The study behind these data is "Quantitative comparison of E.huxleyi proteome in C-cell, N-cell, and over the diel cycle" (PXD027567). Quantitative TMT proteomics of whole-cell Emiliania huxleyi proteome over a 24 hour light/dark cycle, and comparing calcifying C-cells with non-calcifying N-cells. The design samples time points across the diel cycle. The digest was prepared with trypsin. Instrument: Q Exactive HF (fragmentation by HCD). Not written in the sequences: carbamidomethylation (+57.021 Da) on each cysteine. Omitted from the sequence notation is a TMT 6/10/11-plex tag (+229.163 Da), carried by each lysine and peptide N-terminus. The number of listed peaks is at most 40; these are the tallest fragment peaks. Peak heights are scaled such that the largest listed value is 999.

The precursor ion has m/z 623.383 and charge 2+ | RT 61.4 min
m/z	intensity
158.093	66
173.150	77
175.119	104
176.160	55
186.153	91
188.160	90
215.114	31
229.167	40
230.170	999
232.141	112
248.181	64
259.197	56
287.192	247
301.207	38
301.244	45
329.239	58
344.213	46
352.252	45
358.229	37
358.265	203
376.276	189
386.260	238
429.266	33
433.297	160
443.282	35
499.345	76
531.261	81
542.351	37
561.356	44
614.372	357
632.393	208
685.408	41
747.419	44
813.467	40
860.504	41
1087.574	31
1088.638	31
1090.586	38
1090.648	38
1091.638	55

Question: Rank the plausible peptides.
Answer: GVLDAQGK - 0.99

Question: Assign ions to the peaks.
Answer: 230.17 is whole tag, 259.20 is a1, 287.19 is b1, 358.27 is a2, 376.28 is y1, 386.26 is b2, 433.30 is y2, 499.35 is b3, 561.36 is y3, 614.37 is b4, 632.39 is y4, 685.41 is b5, 747.42 is y5, 813.47 is b6, 860.50 is y6

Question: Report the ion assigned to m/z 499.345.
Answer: For m/z 499.345, the assignment is b3: the first 3 residues (GVL), charge 1+.

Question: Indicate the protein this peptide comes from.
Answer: Rieske domain-containing protein (EMIHUDRAFT_432789, R1BIT6), residues 177 to 184.